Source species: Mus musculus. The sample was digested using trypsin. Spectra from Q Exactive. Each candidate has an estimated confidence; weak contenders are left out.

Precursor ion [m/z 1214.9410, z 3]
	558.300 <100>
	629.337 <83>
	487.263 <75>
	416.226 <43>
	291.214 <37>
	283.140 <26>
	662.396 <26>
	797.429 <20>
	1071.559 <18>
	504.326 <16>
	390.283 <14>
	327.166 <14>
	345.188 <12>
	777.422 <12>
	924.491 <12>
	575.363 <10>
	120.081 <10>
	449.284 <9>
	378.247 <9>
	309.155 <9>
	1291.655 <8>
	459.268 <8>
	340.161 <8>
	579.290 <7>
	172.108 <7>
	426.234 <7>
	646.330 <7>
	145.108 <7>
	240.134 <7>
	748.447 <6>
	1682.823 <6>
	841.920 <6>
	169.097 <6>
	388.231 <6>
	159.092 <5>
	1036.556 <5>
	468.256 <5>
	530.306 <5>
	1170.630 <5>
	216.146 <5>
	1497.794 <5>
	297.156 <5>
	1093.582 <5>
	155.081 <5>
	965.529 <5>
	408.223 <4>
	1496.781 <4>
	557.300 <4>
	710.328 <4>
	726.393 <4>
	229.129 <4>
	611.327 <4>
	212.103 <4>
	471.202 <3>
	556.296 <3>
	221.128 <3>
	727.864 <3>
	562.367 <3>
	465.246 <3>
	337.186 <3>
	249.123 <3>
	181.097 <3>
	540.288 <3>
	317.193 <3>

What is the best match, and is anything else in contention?
* (+144.10)-AEAAAAPAPAAGPGQMSFTFASPTQVFFDSANVK(+144.10)	99%

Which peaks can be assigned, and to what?
291.214: y_1 +K(+144.10), 390.283: y_2 +V, 504.326: y_3 +N, 575.363: y_4 +A, 662.396: y_5 +S, 777.422: y_6 +D, 924.491: y_7 +F, 1071.559: y_8 +F, 1170.630: y_9 +V, 1496.781: y_12 +PTQ, 216.146: b_1 +(+144.10)-A, 345.188: b_2 +E, 416.226: b_3 +A, 487.263: b_4 +A, 558.300: b_5 +A, 629.337: b_6 +A, 726.393: b_7 +P, 797.429: b_8 +A, 1036.556: b_11 +PAA, 1093.582: b_12 +G, 540.288: b_5-H2O, 611.327: b_6-H2O, 317.193: a_2, 388.231: a_3, 459.268: a_4, 530.306: a_5, 155.081: int GP, 169.097: int AP, 212.103: int GPG, 221.128: int FT-CO, 240.134: int AAP, 249.123: int FT, 283.140: int PGQ, 297.156: int PAAG, 309.155: int PTQ-H2O, 327.166: int PTQ, 337.186: int APAP, 340.161: int GPGQ, 408.223: int PAPAA, 426.234: int PTQV, 465.246: int PAPAAG, 120.081: imm(F), 145.108: whole tag, 1497.794: y_12 13C

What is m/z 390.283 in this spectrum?
The ion observed at m/z 390.283 is y_2. It represents the last 2 residues (VK), charge 1+.